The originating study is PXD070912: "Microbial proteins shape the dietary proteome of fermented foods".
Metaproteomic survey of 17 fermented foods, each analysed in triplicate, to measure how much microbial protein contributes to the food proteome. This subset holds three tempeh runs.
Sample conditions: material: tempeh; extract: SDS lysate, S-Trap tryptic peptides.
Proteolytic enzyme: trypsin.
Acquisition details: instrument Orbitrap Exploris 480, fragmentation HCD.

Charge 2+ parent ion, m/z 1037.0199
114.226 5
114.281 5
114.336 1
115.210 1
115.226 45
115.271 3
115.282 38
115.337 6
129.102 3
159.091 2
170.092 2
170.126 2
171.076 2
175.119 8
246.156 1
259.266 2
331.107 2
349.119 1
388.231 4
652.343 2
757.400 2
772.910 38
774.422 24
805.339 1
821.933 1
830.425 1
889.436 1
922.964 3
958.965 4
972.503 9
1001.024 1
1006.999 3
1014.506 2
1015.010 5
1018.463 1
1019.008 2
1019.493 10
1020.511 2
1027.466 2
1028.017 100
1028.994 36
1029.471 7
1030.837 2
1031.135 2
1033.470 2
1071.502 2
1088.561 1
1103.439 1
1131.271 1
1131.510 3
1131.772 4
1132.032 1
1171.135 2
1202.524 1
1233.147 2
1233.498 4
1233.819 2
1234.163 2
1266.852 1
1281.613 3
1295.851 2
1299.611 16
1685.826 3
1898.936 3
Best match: EVGQDIQSKAQDTREAAAR [confident]
PTMs: none | Calculated mass: 2072.0247 Da | Mass error: +0.3 ppm | Explained intensity: 49% | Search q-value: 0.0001 | Measured neutral mass: 2072.025 Da
Ions assigned:
114.226 5 ?
114.281 5 ?
114.336 1 ?
115.210 1 ?
115.226 45 ?
115.271 3 ?
115.282 38 ?
115.337 6 ?
129.102 3 ?
159.091 2 ?
170.092 2 ?
170.126 2 ?
171.076 2 ?
175.119 8 y1
246.156 1 y2
259.266 2 ?
331.107 2 ?
349.119 1 ?
388.231 4 y4
652.343 2 y12++
757.400 2 y7-NH3
772.910 38 y14++
774.422 24 y7
805.339 1 ?
821.933 1 ?
830.425 1 y15++
889.436 1 y8
922.964 3 y17++
958.965 4 ?
972.503 9 y18++
1001.024 1 ?
1006.999 3 ?
1014.506 2 ?
1015.010 5 ?
1018.463 1 ?
1019.008 2 ?
1019.493 10 ?
1020.511 2 ?
1027.466 2 ?
1028.017 100 precursor-H2O++
1028.994 36 ?
1029.471 7 ?
1030.837 2 ?
1031.135 2 ?
1033.470 2 ?
1071.502 2 y10-NH3
1088.561 1 y10
1103.439 1 ?
1131.271 1 ?
1131.510 3 ?
1131.772 4 ?
1132.032 1 ?
1171.135 2 ?
1202.524 1 ?
1233.147 2 ?
1233.498 4 ?
1233.819 2 ?
1234.163 2 ?
1266.852 1 ?
1281.613 3 b12-H2O
1295.851 2 ?
1299.611 16 b12
1685.826 3 b15
1898.936 3 b18